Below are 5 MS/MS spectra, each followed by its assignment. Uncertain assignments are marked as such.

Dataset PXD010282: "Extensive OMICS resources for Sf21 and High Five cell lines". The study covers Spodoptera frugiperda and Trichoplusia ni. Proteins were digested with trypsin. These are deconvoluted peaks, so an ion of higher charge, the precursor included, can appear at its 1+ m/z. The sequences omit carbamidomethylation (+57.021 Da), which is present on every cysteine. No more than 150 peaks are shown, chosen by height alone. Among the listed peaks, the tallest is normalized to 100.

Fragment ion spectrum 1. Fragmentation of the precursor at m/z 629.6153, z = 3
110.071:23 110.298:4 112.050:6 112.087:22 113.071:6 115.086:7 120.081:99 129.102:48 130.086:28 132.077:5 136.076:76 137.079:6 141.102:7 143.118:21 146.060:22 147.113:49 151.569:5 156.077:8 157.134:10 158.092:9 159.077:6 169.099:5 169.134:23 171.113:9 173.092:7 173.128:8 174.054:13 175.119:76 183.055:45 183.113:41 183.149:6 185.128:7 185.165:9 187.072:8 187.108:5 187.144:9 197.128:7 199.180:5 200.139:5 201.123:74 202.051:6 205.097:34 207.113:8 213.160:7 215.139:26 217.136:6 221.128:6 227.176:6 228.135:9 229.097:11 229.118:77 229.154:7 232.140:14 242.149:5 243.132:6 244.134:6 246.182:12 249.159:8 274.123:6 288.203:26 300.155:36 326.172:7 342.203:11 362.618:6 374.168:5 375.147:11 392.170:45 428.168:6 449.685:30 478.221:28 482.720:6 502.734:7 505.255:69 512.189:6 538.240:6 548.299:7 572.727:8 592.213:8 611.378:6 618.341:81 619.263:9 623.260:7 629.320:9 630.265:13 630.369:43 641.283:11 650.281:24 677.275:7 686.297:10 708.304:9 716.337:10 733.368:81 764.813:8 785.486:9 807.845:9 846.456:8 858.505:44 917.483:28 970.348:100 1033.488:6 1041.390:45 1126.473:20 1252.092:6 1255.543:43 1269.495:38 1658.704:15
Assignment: LDLMDAGTDAIDILCGR, carrying a calcium ion in place of two protons (+37.947 Da) at an undetermined site (very likely, 90%)
Peak labels:
y_1: 175.12
y_2: 232.14
y_3: 392.17
y_4: 505.26
y_5: 618.34
y_6: 733.37
y_7: 846.46
y_8: 917.48
y_12(2+): 650.28
y_15: 1658.70
b_2: 229.12
b_3: 342.20
b_7: 716.34
b_9: 970.35
b_10: 1041.39
b_12: 1269.50
y_1-NH3: 158.09
y_3-NH3: 375.15
y_12-H2O(2+): 641.28
y_14-NH3(2+): 764.81
a_2: 201.12
internal AI-CO: 157.13
internal GT: 159.08
internal AI: 185.13
internal DA: 187.07
internal IL-CO: 199.18
internal IL: 227.18
internal LC: 274.12
internal AID: 300.16
immonium R-NH3: 112.09

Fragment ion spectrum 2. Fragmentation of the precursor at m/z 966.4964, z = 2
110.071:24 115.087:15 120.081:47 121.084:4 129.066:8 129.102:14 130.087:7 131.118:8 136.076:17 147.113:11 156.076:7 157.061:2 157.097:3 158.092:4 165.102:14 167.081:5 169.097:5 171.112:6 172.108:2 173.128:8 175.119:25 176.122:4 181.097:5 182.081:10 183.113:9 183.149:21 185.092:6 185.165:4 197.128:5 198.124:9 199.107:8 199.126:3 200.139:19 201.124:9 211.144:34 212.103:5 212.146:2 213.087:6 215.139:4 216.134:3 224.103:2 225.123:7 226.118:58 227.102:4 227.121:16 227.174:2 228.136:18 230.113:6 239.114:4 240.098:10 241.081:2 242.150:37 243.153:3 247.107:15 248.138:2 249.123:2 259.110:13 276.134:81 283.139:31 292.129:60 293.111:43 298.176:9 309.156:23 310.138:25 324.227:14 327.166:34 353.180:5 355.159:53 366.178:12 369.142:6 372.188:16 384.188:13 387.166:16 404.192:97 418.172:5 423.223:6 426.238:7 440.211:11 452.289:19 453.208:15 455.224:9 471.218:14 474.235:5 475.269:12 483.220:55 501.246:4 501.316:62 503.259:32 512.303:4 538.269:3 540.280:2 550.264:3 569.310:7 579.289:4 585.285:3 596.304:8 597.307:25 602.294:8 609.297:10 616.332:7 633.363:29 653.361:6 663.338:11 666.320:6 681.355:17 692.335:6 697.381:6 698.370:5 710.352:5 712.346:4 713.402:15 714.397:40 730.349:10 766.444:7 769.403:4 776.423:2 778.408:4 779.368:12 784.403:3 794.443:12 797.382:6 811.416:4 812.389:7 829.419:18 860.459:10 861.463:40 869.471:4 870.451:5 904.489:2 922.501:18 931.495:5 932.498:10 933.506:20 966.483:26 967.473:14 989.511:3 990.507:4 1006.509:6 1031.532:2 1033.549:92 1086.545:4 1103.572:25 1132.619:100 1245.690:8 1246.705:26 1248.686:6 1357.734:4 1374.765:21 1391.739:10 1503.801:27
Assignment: FQQVPTQPGQTSPLLQY (near certain, 99%)
Peak labels:
y_1: 182.08
y_2: 310.14
y_3: 423.22
y_5: 633.36
y_9: 1006.51
y_10: 1103.57
b_2: 276.13
b_3: 404.19
b_4: 503.26
b_7: 829.42
y_2-H2O: 292.13
y_2-NH3: 293.11
y_5-NH3: 616.33
y_8-H2O: 931.50
y_10-NH3: 1086.55
b_2-NH3: 259.11
b_3-NH3: 387.17
b_7-H2O: 811.42
b_7-NH3: 812.39
a_2: 248.14
a_4: 475.27
internal QPG: 283.14
internal VPT: 298.18
internal PTQ-H2O: 309.16
internal PLL: 324.23
internal PTQ: 327.17
internal TQPG: 384.19
internal PLLQ: 452.29
internal PGQTS: 471.22
internal PTQPGQ: 609.30
immonium F: 120.08
immonium Y: 136.08
immonium F 13C: 121.08

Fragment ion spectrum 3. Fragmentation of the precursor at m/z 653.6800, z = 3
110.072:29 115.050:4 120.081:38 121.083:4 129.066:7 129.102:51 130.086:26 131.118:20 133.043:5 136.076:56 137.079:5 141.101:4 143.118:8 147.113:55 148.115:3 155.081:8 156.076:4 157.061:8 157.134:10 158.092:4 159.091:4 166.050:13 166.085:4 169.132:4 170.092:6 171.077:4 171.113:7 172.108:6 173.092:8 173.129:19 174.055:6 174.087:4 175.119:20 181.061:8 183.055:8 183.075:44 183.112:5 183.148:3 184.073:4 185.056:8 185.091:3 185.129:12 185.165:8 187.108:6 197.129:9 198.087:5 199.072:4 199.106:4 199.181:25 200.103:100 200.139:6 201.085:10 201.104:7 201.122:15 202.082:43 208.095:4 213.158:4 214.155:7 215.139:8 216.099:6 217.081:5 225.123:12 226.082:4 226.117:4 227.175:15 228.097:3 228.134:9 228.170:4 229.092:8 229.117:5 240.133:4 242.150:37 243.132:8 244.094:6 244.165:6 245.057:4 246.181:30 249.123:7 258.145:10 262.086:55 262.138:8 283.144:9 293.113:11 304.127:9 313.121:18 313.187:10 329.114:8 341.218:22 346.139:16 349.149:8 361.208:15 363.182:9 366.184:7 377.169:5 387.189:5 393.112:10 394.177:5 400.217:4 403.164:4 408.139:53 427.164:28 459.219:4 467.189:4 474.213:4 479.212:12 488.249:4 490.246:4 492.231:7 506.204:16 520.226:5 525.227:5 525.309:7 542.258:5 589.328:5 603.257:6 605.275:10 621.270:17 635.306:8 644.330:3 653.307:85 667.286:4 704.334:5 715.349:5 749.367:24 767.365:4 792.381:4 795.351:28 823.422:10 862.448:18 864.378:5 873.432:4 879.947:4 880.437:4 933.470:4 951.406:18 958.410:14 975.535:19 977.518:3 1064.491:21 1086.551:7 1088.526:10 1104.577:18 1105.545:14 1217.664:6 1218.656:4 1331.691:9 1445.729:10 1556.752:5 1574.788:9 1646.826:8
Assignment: AQIAENNLELLKEESEK isolated at M+1 (very likely, 90%)
Peak labels:
y_1: 147.11
y_3: 363.18
y_4: 492.23
y_5: 621.27
y_6: 749.37
y_7: 862.45
y_8: 975.54
y_9: 1104.58
y_10: 1217.66
y_11: 1331.69
y_12: 1445.73
y_13: 1574.79
y_14(2+): 823.42
y_15(2+): 879.95
b_2: 200.10
b_3: 313.19
y_1-H2O: 129.10
y_1-NH3: 130.09
y_2-H2O: 258.15
y_3-H2O(2+): 173.09
y_4-H2O: 474.21
y_5-H2O: 603.26
y_6-H2O(2+): 366.18
y_9-H2O: 1086.55
y_13-H2O: 1556.75
b_2-NH3: 183.08
a_2: 172.11
internal KEE: 387.19
y_1 13C: 148.12
b_2 13C: 201.10

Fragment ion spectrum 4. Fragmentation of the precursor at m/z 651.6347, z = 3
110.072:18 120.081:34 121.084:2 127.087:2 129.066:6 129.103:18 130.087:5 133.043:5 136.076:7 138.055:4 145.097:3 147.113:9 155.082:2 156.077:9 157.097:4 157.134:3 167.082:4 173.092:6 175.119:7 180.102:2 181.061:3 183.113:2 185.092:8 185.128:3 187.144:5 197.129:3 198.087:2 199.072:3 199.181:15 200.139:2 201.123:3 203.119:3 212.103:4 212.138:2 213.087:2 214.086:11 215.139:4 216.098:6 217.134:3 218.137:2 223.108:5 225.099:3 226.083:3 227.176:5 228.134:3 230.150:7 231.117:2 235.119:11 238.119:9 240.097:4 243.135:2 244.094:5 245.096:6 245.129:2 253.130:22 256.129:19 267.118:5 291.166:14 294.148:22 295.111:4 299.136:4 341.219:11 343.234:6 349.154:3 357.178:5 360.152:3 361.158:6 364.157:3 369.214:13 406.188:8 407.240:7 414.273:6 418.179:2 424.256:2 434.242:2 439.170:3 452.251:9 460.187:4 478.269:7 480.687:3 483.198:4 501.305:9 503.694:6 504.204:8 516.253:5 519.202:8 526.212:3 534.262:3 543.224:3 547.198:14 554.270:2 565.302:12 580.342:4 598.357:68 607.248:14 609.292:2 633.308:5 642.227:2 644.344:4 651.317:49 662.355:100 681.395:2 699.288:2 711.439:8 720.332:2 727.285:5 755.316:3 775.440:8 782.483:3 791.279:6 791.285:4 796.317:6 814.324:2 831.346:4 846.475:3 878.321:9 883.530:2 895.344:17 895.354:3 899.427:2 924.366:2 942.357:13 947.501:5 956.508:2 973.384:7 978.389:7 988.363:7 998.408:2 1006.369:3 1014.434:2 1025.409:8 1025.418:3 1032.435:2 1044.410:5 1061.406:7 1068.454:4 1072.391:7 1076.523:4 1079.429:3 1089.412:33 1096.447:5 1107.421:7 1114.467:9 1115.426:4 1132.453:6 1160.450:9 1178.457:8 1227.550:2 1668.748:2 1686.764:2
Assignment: FMDHPM[+31.9898]SQTALPSALM[+15.9949]K (toss-up, 50%) or FM[+31.9898]DHPMSQTALPSALM[+15.9949]K (long shot, 35%)
These differ only in where the modification sits.
Peak labels (best match):
y_1: 147.11
y_2: 294.15
y_4: 478.27
y_5: 565.30
y_6: 662.36
y_7: 775.44
y_8: 846.48
b_6: 791.29
b_7: 878.32
b_8: 1006.37
b_8(2+): 503.69
b_9: 1107.42
b_10: 1178.46
y_1-H2O: 129.10
y_1-NH3: 130.09
y_2-CH4SO: 230.15
y_3-CH4SO: 343.23
y_4-CH4SO: 414.27
y_5-CH4SO: 501.31
y_6-CH4SO: 598.36
y_6-H2O: 644.34
y_7-CH4SO: 711.44
y_8-CH4SO: 782.48
y_9-CH4SO: 883.53
b_8-H2O: 988.36
b_9-H2O: 1089.41
b_10-H2O: 1160.45
a_9: 1079.43
internal PSA-H2O: 238.12
internal PSA: 256.13
internal ALPS: 369.21
internal PSALM[+15.9949]: 516.25
immonium H: 110.07
immonium F: 120.08
immonium F 13C: 121.08

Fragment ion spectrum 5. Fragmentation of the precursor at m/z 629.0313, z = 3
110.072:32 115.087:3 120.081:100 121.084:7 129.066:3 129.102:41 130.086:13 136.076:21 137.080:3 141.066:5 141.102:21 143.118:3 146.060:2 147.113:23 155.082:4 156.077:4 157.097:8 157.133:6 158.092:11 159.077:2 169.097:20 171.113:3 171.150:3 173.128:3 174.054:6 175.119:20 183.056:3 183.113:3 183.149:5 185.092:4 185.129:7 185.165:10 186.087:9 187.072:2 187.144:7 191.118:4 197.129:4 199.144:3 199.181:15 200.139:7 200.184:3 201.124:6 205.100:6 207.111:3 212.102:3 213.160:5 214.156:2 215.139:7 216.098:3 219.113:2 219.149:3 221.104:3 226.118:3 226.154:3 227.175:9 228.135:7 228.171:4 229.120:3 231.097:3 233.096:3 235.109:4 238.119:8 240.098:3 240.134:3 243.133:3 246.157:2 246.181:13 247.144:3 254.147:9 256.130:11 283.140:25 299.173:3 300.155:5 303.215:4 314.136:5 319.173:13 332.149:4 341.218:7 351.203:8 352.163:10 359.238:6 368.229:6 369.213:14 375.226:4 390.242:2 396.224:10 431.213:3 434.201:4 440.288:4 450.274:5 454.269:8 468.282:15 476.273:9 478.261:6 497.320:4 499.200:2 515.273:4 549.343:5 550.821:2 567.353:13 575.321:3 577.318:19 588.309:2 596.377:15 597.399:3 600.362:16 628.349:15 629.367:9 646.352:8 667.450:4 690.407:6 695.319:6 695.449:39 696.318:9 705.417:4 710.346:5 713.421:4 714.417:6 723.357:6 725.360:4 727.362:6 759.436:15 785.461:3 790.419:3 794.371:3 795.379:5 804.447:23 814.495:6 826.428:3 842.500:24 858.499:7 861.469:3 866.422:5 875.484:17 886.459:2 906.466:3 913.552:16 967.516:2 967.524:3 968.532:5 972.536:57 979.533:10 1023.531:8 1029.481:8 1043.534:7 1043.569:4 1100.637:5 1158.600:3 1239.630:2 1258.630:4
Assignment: KPGTIVVFAPANITTEVK (near certain, 99%)
Peak labels:
y_1: 147.11
y_2: 246.18
y_3: 375.23
y_4: 476.27
y_5: 577.32
y_6: 690.41
y_7: 804.45
y_8: 875.48
y_9: 972.54
y_10: 1043.57
b_2: 226.15
b_6: 596.38
b_7: 695.45
b_9: 913.55
b_14(2+): 705.42
y_1-H2O: 129.10
y_1-NH3: 130.09
y_2-H2O: 228.17
y_9-NH3(2+): 478.26
b_17-NH3(2+): 861.47
a_7: 667.45
internal PGT-H2O: 238.12
internal APA: 240.13
internal PGT: 256.13
internal PAN: 283.14
internal ANI: 299.17
internal PGTI: 369.21
internal PANI: 396.22
internal TTEV: 431.21
internal PGTIV: 468.28
internal PGTIVV: 567.35
immonium F: 120.08
immonium F 13C: 121.08